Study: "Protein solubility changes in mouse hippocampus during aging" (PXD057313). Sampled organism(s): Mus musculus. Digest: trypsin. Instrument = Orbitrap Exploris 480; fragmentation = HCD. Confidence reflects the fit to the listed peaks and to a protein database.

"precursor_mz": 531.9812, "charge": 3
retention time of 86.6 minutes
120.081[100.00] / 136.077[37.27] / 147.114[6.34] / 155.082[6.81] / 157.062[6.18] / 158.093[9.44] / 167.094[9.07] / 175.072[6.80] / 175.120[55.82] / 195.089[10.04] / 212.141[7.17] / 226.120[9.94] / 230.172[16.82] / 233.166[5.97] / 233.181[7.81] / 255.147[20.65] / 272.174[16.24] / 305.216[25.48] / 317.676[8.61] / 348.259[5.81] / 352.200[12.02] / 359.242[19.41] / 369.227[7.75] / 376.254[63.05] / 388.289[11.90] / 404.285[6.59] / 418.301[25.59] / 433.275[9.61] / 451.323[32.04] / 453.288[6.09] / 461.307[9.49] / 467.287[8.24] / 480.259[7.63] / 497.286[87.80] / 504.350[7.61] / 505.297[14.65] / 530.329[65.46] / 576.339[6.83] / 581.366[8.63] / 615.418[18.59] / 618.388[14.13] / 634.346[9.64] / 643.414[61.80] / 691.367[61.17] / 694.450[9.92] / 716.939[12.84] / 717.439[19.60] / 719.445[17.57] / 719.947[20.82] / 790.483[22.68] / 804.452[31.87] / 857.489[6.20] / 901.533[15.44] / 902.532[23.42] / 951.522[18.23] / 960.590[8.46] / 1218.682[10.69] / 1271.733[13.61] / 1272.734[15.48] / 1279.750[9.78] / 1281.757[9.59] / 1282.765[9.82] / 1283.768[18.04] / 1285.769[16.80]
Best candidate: [+304.2071]-APGIFLGHPQPR, probability 99%
Mods: a TMTpro tag on the N-terminus | Formula: C68[13C]7H117N19[15N]2O17 | Monoisotopic mass: 1592.9112 Da | Precursor mass error: +6.6 ppm | Explained intensity: 59% | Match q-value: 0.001 | Source protein: Plexin-A3 (Plxna3, P70208) | Residues: 1082-1093 | Protein's organism: Mus musculus
Ions assigned:
- 175.120: y1
- 272.174: y2
- 497.286: y4
- 634.346: y5
- 317.676: y5^2
- 691.367: y6
- 804.452: y7
- 951.522: y8
- 1218.682: y11
- 376.254: b1
- 530.329: b3
- 643.414: b4
- 790.483: b5
- 960.590: b7
- 158.093: y1-NH3
- 255.147: y2-NH3
- 480.259: y4-NH3
- 348.259: a1
- 615.418: a4
- 155.082: internal PG
- 167.094: internal GH-CO
- 195.089: internal GH
- 226.120: internal PQ
- 120.081: immonium F
- 305.216: cleaved tag